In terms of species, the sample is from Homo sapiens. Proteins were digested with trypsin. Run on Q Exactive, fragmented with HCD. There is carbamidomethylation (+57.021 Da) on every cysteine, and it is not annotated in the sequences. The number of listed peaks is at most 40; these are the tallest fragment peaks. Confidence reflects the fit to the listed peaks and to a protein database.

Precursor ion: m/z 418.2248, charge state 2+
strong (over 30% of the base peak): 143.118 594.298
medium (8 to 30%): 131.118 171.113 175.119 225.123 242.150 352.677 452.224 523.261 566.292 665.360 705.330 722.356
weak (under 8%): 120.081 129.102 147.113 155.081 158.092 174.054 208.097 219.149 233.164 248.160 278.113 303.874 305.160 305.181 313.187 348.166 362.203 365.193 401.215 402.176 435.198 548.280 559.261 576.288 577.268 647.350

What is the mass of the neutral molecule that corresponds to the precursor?
The value is 834.435 Da, the product of (m/z − 1.00728) and 2.

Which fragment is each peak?
175.12 [y(1) +R], 365.19 [y(2) +W[+3.9949]], 452.22 [y(3) +S], 523.26 [y(4) +A], 594.30 [y(5) +A], 722.36 [y(6) +Q], 242.15 [b(2) +LQ], 313.19 [b(3) +A], 158.09 [y(1)-17], 348.17 [y(2)-17], 435.20 [y(3)-17], 576.29 [y(5)-18], 577.27 [y(5)-17], 705.33 [y(6)-17], 352.68 [y(6)-18^2], 225.12 [b(2)-17], 278.11 [int. SW[+3.9949]]

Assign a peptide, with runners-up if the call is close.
{"LQAASW[+3.9949]R": "highly likely"}

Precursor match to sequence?
By calculation the m/z is 418.2247, which means an error of +0.3 ppm.

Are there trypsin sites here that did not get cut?
No, none.

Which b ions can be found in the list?
b2 and b3.

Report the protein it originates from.
Starch-binding domain-containing protein 1 (STBD1, O95210), residues 93 to 99.